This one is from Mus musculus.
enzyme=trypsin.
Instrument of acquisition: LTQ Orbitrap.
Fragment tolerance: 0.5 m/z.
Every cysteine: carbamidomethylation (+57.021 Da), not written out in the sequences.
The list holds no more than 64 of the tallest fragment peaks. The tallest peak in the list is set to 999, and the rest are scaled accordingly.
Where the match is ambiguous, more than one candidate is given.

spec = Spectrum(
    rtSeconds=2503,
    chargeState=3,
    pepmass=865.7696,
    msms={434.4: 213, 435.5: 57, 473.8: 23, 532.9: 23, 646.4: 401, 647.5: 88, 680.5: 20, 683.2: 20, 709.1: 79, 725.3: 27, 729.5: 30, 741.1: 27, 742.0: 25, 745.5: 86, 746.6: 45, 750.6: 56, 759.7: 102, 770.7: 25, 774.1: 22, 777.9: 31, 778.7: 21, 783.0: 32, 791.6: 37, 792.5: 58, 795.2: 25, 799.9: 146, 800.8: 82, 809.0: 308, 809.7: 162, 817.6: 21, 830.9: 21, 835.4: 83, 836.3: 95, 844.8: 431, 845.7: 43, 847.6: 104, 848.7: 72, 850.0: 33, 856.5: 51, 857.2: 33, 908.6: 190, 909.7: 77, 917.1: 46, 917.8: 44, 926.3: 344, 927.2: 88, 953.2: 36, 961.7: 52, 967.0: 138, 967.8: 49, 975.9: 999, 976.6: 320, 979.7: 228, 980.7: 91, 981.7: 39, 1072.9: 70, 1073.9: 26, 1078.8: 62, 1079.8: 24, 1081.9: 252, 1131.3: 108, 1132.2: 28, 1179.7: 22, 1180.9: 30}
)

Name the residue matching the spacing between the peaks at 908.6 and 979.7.
With a residue mass of 71.0, alanine (A) matches the gap of 71.1.

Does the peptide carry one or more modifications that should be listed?
Yes, modified as follows: a heavy SILAC label on K1 and a heavy SILAC label on R23.

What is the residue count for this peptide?
It contains 23 residues.

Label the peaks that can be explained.
434.4,y4
646.4,y6 +PD
745.5,y7 +V
908.6,y8 +Y
979.7,y9 +A
1078.8,y10 +V
1180.9,y21++
729.5,b6
709.1,b12++
759.7,b13++ +T
844.8,b15++ +VA
926.3,b16++ +Y
975.9,b17++ +V
1081.9,b19++ +PD
1131.3,b20++ +V
961.7,y9-H2O
835.4,b15-H2O++
435.5,y4 iso1
647.5,y6 iso1
746.6,y7 iso1
909.7,y8 iso1
1079.8,y10 iso1

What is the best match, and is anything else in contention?
K(+6.02)THIQDNHDGTYTVAYVPDVPGR(+6.02)
Confidence: 99%
Next best: none close

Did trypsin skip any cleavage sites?
None present.